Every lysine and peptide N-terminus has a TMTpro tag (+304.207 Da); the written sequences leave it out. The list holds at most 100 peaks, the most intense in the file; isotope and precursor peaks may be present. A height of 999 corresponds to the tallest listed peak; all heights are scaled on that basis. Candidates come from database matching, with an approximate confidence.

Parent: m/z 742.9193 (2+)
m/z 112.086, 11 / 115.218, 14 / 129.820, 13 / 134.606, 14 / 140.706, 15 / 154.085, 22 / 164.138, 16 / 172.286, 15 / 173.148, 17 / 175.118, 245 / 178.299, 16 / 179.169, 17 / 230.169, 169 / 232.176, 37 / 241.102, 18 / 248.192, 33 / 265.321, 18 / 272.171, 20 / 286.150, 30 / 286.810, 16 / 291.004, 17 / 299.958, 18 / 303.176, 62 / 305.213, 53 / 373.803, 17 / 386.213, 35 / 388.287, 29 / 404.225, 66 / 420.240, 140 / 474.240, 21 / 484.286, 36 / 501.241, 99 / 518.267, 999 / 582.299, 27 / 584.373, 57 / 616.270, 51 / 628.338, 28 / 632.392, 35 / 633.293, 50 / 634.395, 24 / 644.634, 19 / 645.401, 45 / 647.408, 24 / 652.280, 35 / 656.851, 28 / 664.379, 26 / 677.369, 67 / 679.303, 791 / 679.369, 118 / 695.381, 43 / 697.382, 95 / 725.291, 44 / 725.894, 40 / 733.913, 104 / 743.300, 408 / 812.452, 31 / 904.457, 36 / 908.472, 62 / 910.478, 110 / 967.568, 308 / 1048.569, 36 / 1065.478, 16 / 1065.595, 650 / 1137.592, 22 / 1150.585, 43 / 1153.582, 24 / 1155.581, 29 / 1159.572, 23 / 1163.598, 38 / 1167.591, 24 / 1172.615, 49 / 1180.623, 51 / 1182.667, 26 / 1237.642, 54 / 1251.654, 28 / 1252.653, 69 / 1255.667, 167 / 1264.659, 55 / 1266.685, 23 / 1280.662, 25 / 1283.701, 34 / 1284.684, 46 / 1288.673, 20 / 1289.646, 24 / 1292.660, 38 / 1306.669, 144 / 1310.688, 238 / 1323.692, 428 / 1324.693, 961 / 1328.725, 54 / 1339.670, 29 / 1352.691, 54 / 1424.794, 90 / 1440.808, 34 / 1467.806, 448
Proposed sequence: DKDNTQR
Estimated confidence: 99%
Calculated monoisotopic mass: 1483.8240 Da
Explained intensity: 32%
Cleavages seen: 6 of 6
Explained peaks: imm. R-NH3 112.086 | y1 175.118 | y2-NH3 286.150 | y2 303.176 | whole tag 305.213 | y3-H2O 386.213 | y3 404.225 | b1 420.240 | y4-NH3 501.241 | y4 518.267 | y5-NH3 616.270 | y5 633.293 | parent-H2O 2+ 733.913 | b3 967.568 | y6-NH3 1048.569 | y6 1065.595 | b5 1182.667

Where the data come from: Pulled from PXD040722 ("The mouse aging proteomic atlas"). The sample analysed here came from Mus musculus. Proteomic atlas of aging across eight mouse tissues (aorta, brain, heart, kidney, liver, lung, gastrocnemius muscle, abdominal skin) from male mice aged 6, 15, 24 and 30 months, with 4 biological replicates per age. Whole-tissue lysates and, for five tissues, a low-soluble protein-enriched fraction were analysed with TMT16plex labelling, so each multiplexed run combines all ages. Recorded for this sample: strain: C57BL/6J; genotype: wild type; mixed in run: ages 6, 15, 24 and 30 months. Peptides were produced with trypsin as the protease. Instrument for these spectra: Orbitrap Fusion Lumos.